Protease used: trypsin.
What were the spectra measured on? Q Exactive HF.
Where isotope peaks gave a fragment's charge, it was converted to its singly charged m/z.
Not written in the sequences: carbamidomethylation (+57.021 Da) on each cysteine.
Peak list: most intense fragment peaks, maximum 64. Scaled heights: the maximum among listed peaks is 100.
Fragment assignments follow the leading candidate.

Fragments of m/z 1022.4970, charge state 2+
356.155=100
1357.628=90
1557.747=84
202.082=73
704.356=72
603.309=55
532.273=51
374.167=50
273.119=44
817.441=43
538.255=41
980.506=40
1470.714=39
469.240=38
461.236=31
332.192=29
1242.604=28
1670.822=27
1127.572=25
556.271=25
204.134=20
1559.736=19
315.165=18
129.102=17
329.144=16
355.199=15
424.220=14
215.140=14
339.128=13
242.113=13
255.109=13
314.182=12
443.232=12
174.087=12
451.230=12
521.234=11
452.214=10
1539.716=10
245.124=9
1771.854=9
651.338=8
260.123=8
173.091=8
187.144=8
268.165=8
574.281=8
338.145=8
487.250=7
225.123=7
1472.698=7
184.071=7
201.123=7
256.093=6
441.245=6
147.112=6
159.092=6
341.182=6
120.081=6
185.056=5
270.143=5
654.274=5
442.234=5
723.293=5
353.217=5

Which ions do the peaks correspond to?
y(1) at 147.11, y(2) at 204.13, y(3) at 332.19, y(4) at 461.24, y(5) at 532.27, y(6) at 603.31, y(7) at 704.36, y(8) at 817.44, y(9) at 980.51, y(10) at 1127.57, y(11) at 1242.60, y(12) at 1357.63, y(13) at 1470.71, y(14) at 1557.75, y(15) at 1670.82, b(2) at 202.08, b(3) at 273.12, b(4) at 374.17, b(5) at 487.25, b(6) at 574.28, y(1)-18 at 129.10, y(3)-18 at 314.18, y(3)-17 at 315.17, b(2)-18 at 184.07, b(2)-17 at 185.06, b(3)-18 at 255.11, b(3)-17 at 256.09, b(4)-18 at 356.16, b(5)-18 at 469.24, b(6)-18 at 556.27, a(2) at 174.09, a(3) at 245.12, int(AT) at 173.09, int(TL-28) at 187.14, int(LS) at 201.12, int(TL) at 215.14, int(SAT-18) at 242.11, int(SAT) at 260.12, int(AEQ) at 329.14, int(FYL) at 424.22, imm F at 120.08

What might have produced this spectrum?
NSATLSIDDFYLTAAEQGK
Conf.: 99%
Alternative assignments: none

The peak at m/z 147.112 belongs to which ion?
m/z 147.112 is assigned as y(1), that is, the last residue (K), charge 1+.

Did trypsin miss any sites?
None present.